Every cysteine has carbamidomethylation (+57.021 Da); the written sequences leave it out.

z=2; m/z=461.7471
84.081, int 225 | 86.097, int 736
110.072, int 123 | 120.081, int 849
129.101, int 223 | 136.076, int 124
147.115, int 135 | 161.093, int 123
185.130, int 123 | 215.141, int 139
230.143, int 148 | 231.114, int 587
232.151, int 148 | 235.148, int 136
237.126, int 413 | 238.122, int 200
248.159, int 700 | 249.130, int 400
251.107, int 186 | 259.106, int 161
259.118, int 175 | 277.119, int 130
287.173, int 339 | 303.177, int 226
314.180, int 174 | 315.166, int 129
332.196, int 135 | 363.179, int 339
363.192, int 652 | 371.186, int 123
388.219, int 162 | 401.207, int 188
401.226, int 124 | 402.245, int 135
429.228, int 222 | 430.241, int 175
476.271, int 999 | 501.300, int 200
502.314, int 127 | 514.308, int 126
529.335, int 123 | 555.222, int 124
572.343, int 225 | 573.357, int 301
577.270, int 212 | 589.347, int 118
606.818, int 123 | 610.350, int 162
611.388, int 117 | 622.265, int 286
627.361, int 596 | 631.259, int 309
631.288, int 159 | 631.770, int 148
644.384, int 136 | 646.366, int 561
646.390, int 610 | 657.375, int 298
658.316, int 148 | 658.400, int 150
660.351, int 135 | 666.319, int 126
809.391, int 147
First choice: EFGLIDTK
ID confidence: 0.99
Other candidates: none found
PTMs: none | Theoretical neutral mass: 921.4807 Da | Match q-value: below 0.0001 | Observed mass: 921.480 Da
Fragment ions:
* 476.271 = y4
* 120.081 = immonium F
* 86.097 = immonium L/I
* 248.159 = y2
* 363.192 = y3
* 646.366 = y6
* 84.081 = immonium K-NH3
* 129.101 = y1-H2O
* 388.219 = y7-H2O 2+
* 259.106 = b2-H2O
* 147.115 = y1
* 277.119 = b2
* 589.347 = y5

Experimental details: Biological source: Homo sapiens. Recorded for this sample: material: induced pluripotent stem cells; strain: 32R1-P32. The peptides result from digestion with trypsin. Note that the instrument was TripleTOF 5600.